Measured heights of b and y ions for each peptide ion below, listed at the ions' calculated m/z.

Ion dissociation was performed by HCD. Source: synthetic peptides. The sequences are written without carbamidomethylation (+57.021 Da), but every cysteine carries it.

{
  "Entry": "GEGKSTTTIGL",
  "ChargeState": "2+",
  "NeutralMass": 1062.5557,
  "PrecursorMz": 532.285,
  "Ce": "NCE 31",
  "mzs": [132.102, 187.071, 189.123, 244.093, 302.207, 372.188, 381.685, 403.255, 459.220, 560.267, 661.315, 762.363, 875.447, 877.499, 932.468],
  "intensities": [4387, 1095, 10000, 162, 1139, 670, 94, 113, 627, 925, 1232, 6460, 2368, 973, 1271],
  "label": ["y1", "b2", "y2", "b3", "y3", "b4", "b8 2+", "y4", "b5", "b6", "b7", "b8", "b9", "y9", "b10"]
}

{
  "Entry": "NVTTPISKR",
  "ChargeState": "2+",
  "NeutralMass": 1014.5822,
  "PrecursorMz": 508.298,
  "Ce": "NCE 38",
  "mzs": [175.119, 214.119, 300.695, 303.214, 315.166, 351.219, 390.246, 401.743, 451.277, 503.330, 600.383, 701.430, 802.478, 901.547],
  "intensities": [2010, 2163, 1733, 188, 549, 249, 632, 76, 116, 360, 6470, 2673, 10000, 173],
  "label": ["y1", "b2", "y5 2+", "y2", "b3", "y6 2+", "y3", "y7 2+", "y8 2+", "y4", "y5", "y6", "y7", "y8"]
}

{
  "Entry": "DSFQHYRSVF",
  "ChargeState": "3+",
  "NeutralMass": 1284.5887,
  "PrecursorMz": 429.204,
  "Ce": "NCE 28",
  "mzs": [166.086, 203.066, 404.709, 468.738, 508.288, 511.228, 542.272, 585.788, 671.351, 808.410, 936.469],
  "intensities": [9854, 2198, 8936, 1282, 1882, 1030, 5874, 3806, 8501, 10000, 1469],
  "label": ["y1", "b2", "y6 2+", "y7 2+", "y4", "b8 2+", "y8 2+", "y9 2+", "y5", "y6", "y7"]
}

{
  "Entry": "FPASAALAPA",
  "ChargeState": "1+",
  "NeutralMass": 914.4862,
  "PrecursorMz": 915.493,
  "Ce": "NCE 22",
  "mzs": [187.108, 258.145, 316.166, 403.198, 474.235, 545.272, 600.335, 658.356, 729.393, 826.446],
  "intensities": [98, 36, 71, 32, 152, 688, 52, 2228, 10000, 198],
  "label": ["y2", "y3", "b3", "b4", "b5", "b6", "y7", "b7", "b8", "b9"]
}

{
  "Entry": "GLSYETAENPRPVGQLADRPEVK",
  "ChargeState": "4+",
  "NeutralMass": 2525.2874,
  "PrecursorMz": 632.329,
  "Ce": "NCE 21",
  "mzs": [147.113, 171.113, 246.181, 258.145, 314.692, 421.208, 521.298, 550.251, 559.313, 602.327, 609.791, 626.006, 651.298, 654.867, 659.689, 702.703, 722.336, 743.405, 757.057, 761.045, 786.068, 814.442, 838.466, 851.378, 902.987, 938.505, 989.029, 1053.551],
  "intensities": [64, 2296, 570, 1259, 124, 143, 267, 330, 356, 713, 78, 1648, 132, 204, 4268, 6206, 92, 39, 3918, 87, 10000, 55, 132, 50, 50, 86, 122, 102],
  "label": ["y1", "b2", "y2", "b3", "y5 2+", "b4", "y14 3+", "b5", "y15 3+", "y16 3+", "b11 2+", "y17 3+", "b6", "y12 2+", "y18 3+", "y19 3+", "b7", "y6", "y20 3+", "b21 3+", "y21 3+", "y7", "y15 2+", "b8", "y16 2+", "y17 2+", "y18 2+", "y19 2+"]
}

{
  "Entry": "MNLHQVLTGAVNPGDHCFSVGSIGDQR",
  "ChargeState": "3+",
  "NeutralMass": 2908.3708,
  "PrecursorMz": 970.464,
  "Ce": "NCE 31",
  "mzs": [175.119, 246.091, 303.178, 359.175, 469.250, 475.226, 496.234, 497.761, 582.813, 588.310, 624.292, 675.342, 681.815, 723.361, 732.363, 739.328, 816.365, 831.432, 836.445, 842.915, 873.387, 918.464, 922.921, 922.930, 937.492, 958.439, 986.950, 994.514, 1037.474, 1065.532, 1065.551, 1089.515, 1094.016, 1143.550, 1164.619, 1207.579, 1225.563, 1276.109, 1278.662, 1304.108, 1362.622, 1534.670, 1631.723, 1745.766],
  "intensities": [1158, 2272, 10000, 759, 352, 1470, 3728, 225, 219, 522, 4932, 749, 1974, 3704, 2957, 283, 6787, 906, 1741, 385, 2058, 2290, 911, 911, 767, 534, 1465, 435, 2139, 2983, 2983, 288, 2122, 1825, 914, 1316, 2737, 383, 1032, 374, 1194, 363, 1626, 304],
  "label": ["y1", "b2", "y2", "b3", "b8 2+", "y4", "b4", "b9 2+", "b11 2+", "y5", "b5", "y6", "y12 2+", "b6", "y7", "y13 2+", "y15 2+", "y8", "b7", "b16 2+", "y16 2+", "y9", "y17 2+", "b17 2+", "b8", "y18 2+", "y19 2+", "b9", "y20 2+", "y10", "b10", "b20 2+", "y21 2+", "y22 2+", "b11", "y23 2+", "y11", "y24 2+", "b12", "b25 2+", "y12", "y14", "y15", "y16"]
}